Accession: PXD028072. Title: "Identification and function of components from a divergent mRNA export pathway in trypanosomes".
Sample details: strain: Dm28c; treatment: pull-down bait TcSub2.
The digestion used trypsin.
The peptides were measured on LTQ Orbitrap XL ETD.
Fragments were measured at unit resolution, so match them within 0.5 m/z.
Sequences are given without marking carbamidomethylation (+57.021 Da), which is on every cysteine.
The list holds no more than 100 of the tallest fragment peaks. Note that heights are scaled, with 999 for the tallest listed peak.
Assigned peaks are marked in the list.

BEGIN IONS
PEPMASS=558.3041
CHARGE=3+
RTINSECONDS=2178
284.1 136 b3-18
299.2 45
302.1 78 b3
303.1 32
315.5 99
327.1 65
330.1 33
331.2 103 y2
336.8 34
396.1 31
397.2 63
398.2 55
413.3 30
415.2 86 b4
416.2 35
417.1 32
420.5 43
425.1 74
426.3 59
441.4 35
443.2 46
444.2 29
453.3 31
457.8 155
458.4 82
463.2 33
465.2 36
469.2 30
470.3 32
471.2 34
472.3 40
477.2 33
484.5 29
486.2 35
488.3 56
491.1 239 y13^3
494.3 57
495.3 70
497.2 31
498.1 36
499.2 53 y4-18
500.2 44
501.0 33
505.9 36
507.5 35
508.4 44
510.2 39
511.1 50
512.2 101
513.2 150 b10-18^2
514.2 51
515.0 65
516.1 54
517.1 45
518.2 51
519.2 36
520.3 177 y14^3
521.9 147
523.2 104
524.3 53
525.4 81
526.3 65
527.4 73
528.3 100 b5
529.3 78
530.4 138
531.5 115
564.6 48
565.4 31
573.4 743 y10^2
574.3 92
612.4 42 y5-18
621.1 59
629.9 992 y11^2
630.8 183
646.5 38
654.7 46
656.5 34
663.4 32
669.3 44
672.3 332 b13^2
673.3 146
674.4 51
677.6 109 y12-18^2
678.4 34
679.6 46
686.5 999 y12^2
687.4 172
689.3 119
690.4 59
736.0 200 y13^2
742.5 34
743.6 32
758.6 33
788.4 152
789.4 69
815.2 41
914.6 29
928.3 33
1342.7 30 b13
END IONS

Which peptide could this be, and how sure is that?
{"DSVLIGNKTDLADRR": 0.99}

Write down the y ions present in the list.
y2, y10, y11, y12, y13 and y14.

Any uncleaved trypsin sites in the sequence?
Cleavage did not occur after K8 and R14; the total is 2.

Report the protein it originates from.
Ras-related protein Rab-7b (TCDM_00086, V5C2R1), residues 258 to 272.

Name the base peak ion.
m/z 686.5 is identified as y12^2, representing the last 12 residues (LIGNKTDLADRR), charge 2+.